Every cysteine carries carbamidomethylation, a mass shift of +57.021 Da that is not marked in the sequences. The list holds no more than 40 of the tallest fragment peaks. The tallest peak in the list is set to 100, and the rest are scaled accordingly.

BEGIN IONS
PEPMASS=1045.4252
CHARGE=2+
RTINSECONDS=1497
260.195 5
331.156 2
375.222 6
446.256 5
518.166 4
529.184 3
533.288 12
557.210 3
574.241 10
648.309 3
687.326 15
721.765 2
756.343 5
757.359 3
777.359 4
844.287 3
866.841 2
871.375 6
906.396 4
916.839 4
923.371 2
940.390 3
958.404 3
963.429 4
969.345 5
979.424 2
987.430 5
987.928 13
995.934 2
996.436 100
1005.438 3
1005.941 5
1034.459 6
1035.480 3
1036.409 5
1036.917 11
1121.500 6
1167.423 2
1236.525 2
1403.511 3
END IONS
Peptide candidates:
* KDSNELS[Phospho]DSAGEEDSADLK - confident, 99%
PTMs: phosphorylation on S7
Molecular formula: C79H129N22O42P
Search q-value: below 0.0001
Source protein: ATPase MORC2 (MORC2, Q9Y6X9)
Protein positions: 771-789
Protein's organism: Homo sapiens
Precursor neutral mass: 2088.836 Da
Residues whose order the peaks leave open: K1-S3, N4-E5, L18-K19
Peak assignments:
260.20 → y2
375.22 → y3
446.26 → y4
533.29 → y5
648.31 → y6
777.36 → y7
906.40 → y8
963.43 → y9
1034.46 → y10
1121.50 → y11
1236.53 → y12
1403.51 → y13
331.16 → b3
574.24 → b5
687.33 → b6
969.35 → b8
721.77 → b13 2+
557.21 → b5-NH3
756.34 → b7-H3PO4
871.38 → b8-H3PO4
958.40 → b9-H3PO4
1167.42 → b11-NH3
866.84 → b17-H3PO4 2+
923.37 → b18-H3PO4 2+
996.44 → prec-H3PO4 2+
1036.41 → prec-H2O 2+
1036.92 → prec-NH3 2+

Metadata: The sample was prepared from Homo sapiens. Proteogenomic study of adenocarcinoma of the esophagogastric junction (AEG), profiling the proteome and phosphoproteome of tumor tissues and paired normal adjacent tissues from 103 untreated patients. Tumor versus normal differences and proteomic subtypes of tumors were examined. Digestion of the proteins employed trypsin. For these measurements the instrument was autoflex.